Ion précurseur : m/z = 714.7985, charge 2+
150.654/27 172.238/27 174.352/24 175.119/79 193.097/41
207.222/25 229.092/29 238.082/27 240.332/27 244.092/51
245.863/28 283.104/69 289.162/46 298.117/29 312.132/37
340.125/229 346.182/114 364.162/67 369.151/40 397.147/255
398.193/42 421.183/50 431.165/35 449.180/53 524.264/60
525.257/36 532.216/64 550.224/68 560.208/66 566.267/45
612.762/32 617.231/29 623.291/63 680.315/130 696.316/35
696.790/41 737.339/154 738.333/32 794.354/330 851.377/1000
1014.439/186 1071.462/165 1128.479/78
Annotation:
y1: 175.119
y3: 289.162
y4: 346.182
y6: 566.267
y7: 623.291
y8: 680.315
y9: 737.339
y10: 794.354
y11: 851.377
y12: 1014.439
y13: 1071.462
y14: 1128.479
b3: 244.092
b4-H2O: 283.104
b5-H2O: 340.125
b6-H2O: 397.147
b7-H2O: 560.208
b8-H2O: 617.231
GGGG internal: 229.092
Peptide call: EGGGGGYGGGGGGYGGGR
Confidence: 99%
Alternatives: none in contention
Theoretical neutral mass: 1427.5814 Da; Precursor error: +0.7 ppm; Matched intensity: 77%; Cleavages seen: 13 of 17

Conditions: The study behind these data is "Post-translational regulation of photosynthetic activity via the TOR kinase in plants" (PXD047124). The material is from Nicotiana benthamiana. The sample: material: leaf; treatment: AZD-8055 (TOR inhibitor); dose: 10 µM. The peptides come from proteins digested with trypsin. Fragmentation: HCD; instrument: Q Exactive.